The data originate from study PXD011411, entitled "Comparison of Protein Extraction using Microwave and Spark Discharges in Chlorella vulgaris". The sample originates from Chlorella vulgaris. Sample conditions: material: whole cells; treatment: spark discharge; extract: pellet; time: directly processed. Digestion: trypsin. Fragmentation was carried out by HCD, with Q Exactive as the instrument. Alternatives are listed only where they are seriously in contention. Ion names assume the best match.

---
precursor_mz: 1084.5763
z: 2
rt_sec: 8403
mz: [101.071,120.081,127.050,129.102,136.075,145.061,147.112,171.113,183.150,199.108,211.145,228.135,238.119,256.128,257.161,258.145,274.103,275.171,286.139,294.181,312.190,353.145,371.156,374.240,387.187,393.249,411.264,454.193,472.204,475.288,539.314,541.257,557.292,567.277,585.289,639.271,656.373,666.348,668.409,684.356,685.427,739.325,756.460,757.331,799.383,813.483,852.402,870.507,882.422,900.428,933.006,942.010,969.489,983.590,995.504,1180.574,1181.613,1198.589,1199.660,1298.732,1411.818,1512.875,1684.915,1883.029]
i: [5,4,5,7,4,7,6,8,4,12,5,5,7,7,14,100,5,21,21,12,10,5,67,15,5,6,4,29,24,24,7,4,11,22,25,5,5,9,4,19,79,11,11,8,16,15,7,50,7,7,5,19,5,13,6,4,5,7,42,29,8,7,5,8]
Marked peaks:
- 147.112: y1+ +K
- 275.171: y2+ +Q
- 374.240: y3+ +V
- 475.288: y4+ +T
- 685.427: y6+ +PL
- 756.460: y7+ +A
- 813.483: y8+ +G
- 870.507: y9+ +G
- 983.590: y10+ +L
- 1199.660: y12+ +DT
- 1298.732: y13+ +V
- 1411.818: y14+ +L
- 1512.875: y15+ +T
- 1684.915: y17+ +GD
- 1883.029: y19+ +PT
- 942.010: y19++
- 286.139: b2+ +(+57.02)-DL
- 541.257: b5+ +PTG
- 757.331: b7+ +DT
- 969.489: b9+ +LV
- 129.102: y1-H2O+
- 257.161: y2-H2O+
- 933.006: y19-H2O++
- 739.325: b7-H2O+
- 852.402: b8-H2O+
- 145.061: a1+
- 258.145: a2+
- 171.113: internal-LG
- 183.150: internal-LP-CO
- 199.108: internal-PT
- 211.145: internal-LP
- 228.135: internal-VQ
- 238.119: internal-PTG-H2O
- 256.128: internal-PTG
- 274.103: internal-TGD
- 294.181: internal-LPT-H2O
- 312.190: internal-LPT
- 371.156: internal-PTGD
- 387.187: internal-GDTL
- 411.264: internal-PLTV
- 472.204: internal-PTGDT
- 585.289: internal-PTGDTL
- 101.071: Imm-Q
Rank 1: (+57.02)-DLPTGDTLVDTLGGAPLTVQK (45%); or D(+57.02)LPTGDTLVDTLGGAPLTVQK (20%)
These differ only in where the modification sits.
Measured neutral mass: 2167.138 Da